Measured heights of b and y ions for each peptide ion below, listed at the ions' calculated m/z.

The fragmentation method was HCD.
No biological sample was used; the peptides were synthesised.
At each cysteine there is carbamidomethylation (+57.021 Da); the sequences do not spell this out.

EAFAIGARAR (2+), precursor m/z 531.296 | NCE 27
175.119 = 44 <y1>
201.087 = 34 <b2>
246.156 = 10 <y2>
265.662 = 5 <y5(2+)>
322.204 = 11 <y6(2+)>
348.155 = 39 <b3>
357.722 = 16 <y7(2+)>
419.193 = 44 <b4>
431.256 = 44 <y8(2+)>
466.775 = 100 <y9(2+)>
473.294 = 7 <y4>
530.316 = 67 <y5>
643.400 = 30 <y6>
714.437 = 25 <y7>
816.436 = 9 <b8>
861.505 = 10 <y8>
887.473 = 21 <b9>

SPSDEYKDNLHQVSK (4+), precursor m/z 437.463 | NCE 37
147.113 = 71 <y1>
185.092 = 51 <b2>
200.115 = 4 <y5(3+)>
234.145 = 100 <y2>
299.669 = 23 <y5(2+)>
333.213 = 30 <y3>
387.151 = 7 <b4>
454.233 = 14 <y11(3+)>
461.272 = 42 <y4>
470.746 = 19 <y8(2+)>
492.576 = 8 <y12(3+)>
534.793 = 29 <y9(2+)>
598.331 = 57 <y5>
616.325 = 17 <y10(2+)>
680.846 = 7 <y11(2+)>
711.415 = 9 <y6>
781.876 = 8 <y13(2+)>
825.458 = 13 <y7>
940.485 = 38 <y8>
1068.580 = 12 <y9>

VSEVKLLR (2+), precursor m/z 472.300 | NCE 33
175.119 = 31 <y1>
187.108 = 20 <b2>
265.195 = 3 <y4(2+)>
288.203 = 14 <y2>
314.729 = 16 <y5(2+)>
316.150 = 13 <b3>
379.250 = 9 <y6(2+)>
401.287 = 32 <y3>
415.219 = 2 <b4>
422.766 = 100 <y7(2+)>
529.382 = 64 <y4>
628.450 = 57 <y5>
757.493 = 43 <y6>
844.525 = 60 <y7>

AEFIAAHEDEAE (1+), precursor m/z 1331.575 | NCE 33
201.087 = 43 <b2>
219.098 = 3 <y2>
348.155 = 71 <b3>
461.239 = 28 <b4>
532.277 = 38 <b5>
603.314 = 28 <b6>
729.269 = 100 <y6>
740.373 = 43 <b7>
800.306 = 27 <y7>
869.415 = 30 <b8>
871.343 = 22 <y8>
984.427 = 41 <y9>
1113.485 = 29 <b10>
1131.495 = 6 <y10>
1184.522 = 11 <b11>

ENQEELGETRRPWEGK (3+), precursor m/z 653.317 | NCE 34
147.113 = 12 <y1>
204.134 = 17 <y2>
244.093 = 9 <b2>
333.177 = 3 <y3>
372.151 = 3 <b3>
515.283 = 25 <y8(2+)>
579.804 = 4 <y9(2+)>
608.315 = 53 <y10(2+)>
616.309 = 9 <y5>
664.857 = 69 <y11(2+)>
729.378 = 86 <y12(2+)>
772.410 = 4 <y6>
793.900 = 100 <y13(2+)>
813.387 = 2 <b13(2+)>
857.929 = 53 <y14(2+)>
877.908 = 2 <b14(2+)>
906.419 = 8 <b15(2+)>
914.950 = 9 <y15(2+)>

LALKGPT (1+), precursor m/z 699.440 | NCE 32
185.128 = 58 <b2>
217.118 = 16 <y2>
274.140 = 25 <y3>
298.213 = 37 <b3>
402.235 = 100 <y4>
426.307 = 41 <b4>
483.329 = 86 <b5>
515.319 = 39 <y5>
580.382 = 9 <b6>
586.356 = 5 <y6>

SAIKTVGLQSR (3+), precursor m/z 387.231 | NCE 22
159.076 = 35 <b2>
175.119 = 7 <y1>
195.608 = 7 <y3(2+)>
252.150 = 8 <y4(2+)>
262.151 = 29 <y2>
272.160 = 2 <b3>
280.661 = 4 <y5(2+)>
385.742 = 3 <b8(2+)>
390.210 = 90 <y3>
444.767 = 32 <y8(2+)>
501.303 = 100 <b5>
503.294 = 13 <y4>
536.827 = 22 <y10(2+)>
560.315 = 39 <y5>
600.372 = 4 <b6>
657.393 = 45 <b7>
659.383 = 11 <y6>
760.431 = 28 <y7>
770.477 = 5 <b8>

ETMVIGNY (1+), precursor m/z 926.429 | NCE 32
182.081 = 11 <y1>
231.098 = 19 <b2>
296.124 = 20 <y2>
353.146 = 11 <y3>
362.138 = 100 <b3>
461.206 = 60 <b4>
466.230 = 11 <y4>
574.291 = 4 <b5>

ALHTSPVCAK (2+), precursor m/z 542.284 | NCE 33
147.113 = 38 <y1>
185.128 = 4 <b2>
218.150 = 15 <y2>
322.187 = 54 <b3>
378.181 = 49 <y3>
423.235 = 16 <b4>
433.713 = 2 <b8(2+)>
450.224 = 92 <y8(2+)>
477.249 = 5 <y4>
506.766 = 6 <y9(2+)>
510.267 = 13 <b5>
574.302 = 60 <y5>
607.320 = 2 <b6>
661.334 = 67 <y6>
706.388 = 12 <b7>
762.381 = 100 <y7>
866.419 = 3 <b8>
899.440 = 24 <y8>
937.456 = 2 <b9>

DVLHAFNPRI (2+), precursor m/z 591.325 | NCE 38
215.103 = 40 <b2>
328.187 = 3 <b3>
385.256 = 20 <y3>
427.735 = 71 <y7(2+)>
465.246 = 15 <b4>
484.277 = 6 <y8(2+)>
499.299 = 11 <y4>
536.283 = 7 <b5>
646.367 = 49 <y5>
683.351 = 2 <b6>
717.404 = 100 <y6>
797.394 = 1 <b7>
854.463 = 50 <y7>
967.547 = 11 <y8>

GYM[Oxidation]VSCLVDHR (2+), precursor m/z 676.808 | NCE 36
175.119 = 18 <y1>
221.092 = 20 <b2>
312.178 = 100 <y2>
368.127 = 20 <b3>
427.205 = 9 <y3>
443.714 = 4 <y7(2+)>
467.196 = 3 <b4>
526.273 = 10 <y4>
639.357 = 11 <y5>
799.388 = 21 <y6>
886.420 = 54 <y7>
985.488 = 25 <y8>
1132.524 = 3 <y9>

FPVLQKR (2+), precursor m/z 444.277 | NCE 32
175.119 = 33 <y1>
245.128 = 17 <b2>
272.682 = 2 <y4(2+)>
303.214 = 9 <y2>
322.216 = 5 <y5(2+)>
344.197 = 5 <b3>
370.742 = 100 <y6(2+)>
431.272 = 24 <y3>
457.281 = 2 <b4>
544.357 = 96 <y4>
643.425 = 88 <y5>
713.434 = 2 <b6>
740.478 = 47 <y6>

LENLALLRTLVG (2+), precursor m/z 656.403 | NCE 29
175.108 = 27 <y2>
243.134 = 50 <b2>
288.192 = 1 <y3>
357.177 = 72 <b3>
389.239 = 2 <y4>
462.287 = 7 <b8(2+)>
470.261 = 16 <b4>
512.811 = 23 <b9(2+)>
541.298 = 17 <b5>
545.341 = 33 <y5>
569.353 = 6 <b10(2+)>
618.887 = 4 <b11(2+)>
654.382 = 7 <b6>
658.425 = 48 <y6>
771.509 = 66 <y7>
842.546 = 100 <y8>
923.567 = 8 <b8>
955.630 = 20 <y9>
1024.615 = 18 <b9>
1069.673 = 43 <y10>
1137.699 = 32 <b10>
1198.715 = 4 <y11>

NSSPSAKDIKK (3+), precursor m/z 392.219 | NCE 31
147.113 = 28 <y1>
194.650 = 29 <y3(2+)>
202.082 = 10 <b2>
252.163 = 4 <y4(2+)>
275.208 = 12 <y2>
316.211 = 3 <y5(2+)>
351.729 = 4 <y6(2+)>
388.292 = 17 <y3>
395.245 = 15 <y7(2+)>
443.771 = 100 <y8(2+)>
487.287 = 25 <y9(2+)>
503.319 = 13 <y4>
530.803 = 15 <y10(2+)>
631.414 = 6 <y5>
702.451 = 8 <y6>
789.483 = 18 <y7>
886.536 = 7 <y8>